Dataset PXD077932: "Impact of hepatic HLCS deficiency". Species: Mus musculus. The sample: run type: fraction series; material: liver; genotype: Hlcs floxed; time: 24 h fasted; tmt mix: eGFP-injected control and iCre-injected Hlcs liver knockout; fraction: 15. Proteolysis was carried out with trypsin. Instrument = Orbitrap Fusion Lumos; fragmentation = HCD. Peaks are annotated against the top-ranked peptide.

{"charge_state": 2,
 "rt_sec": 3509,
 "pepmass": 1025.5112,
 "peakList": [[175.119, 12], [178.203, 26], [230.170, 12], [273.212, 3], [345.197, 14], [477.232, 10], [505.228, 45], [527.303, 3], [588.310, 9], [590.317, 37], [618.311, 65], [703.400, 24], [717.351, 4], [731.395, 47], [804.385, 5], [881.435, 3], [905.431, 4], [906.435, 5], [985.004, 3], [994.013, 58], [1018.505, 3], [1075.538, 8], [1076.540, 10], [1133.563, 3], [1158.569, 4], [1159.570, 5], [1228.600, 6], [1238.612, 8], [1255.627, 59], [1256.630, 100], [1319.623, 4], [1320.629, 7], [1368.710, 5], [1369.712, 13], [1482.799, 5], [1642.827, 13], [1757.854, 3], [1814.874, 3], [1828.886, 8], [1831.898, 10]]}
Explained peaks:
  175.119 y1 +R
  588.310 y5
  717.351 y6 +E
  804.385 y7 +S
  905.431 y8 +T
  1075.538 y10 +GI
  1319.623 y12 +PM(+15.99)
  345.197 b1 +(+229.16)-D
  505.228 b2 +C(+57.02)
  618.311 b3 +L
  731.395 b4 +I
  1158.569 y11-CH4SO
  1255.627 y12-CH4SO
  1368.710 y13-CH4SO
  477.232 a2
  590.317 a3
  703.400 a4
  230.170 cleaved tag
  1076.540 y10 M+1
  1159.570 y11-CH4SO M+1
Sequence: (+229.16)-DC(+57.02)LIPM(+15.99)GITSENVAER
Match confidence: 99%
Modifications: a TMT 6/10/11-plex tag on the N-terminus, carbamidomethylation on C2 and oxidation on M6
Matched intensity: 58%
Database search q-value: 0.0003
Protein match: 3-ketoacyl-CoA thiolase B, peroxisomal (Acaa1b, Q8VCH0)
Location: 176-191
Protein's organism: Mus musculus
Measured neutral mass: 2049.008 Da
Order not shown by the fragments: P5-M6, G7-I8, N12-E15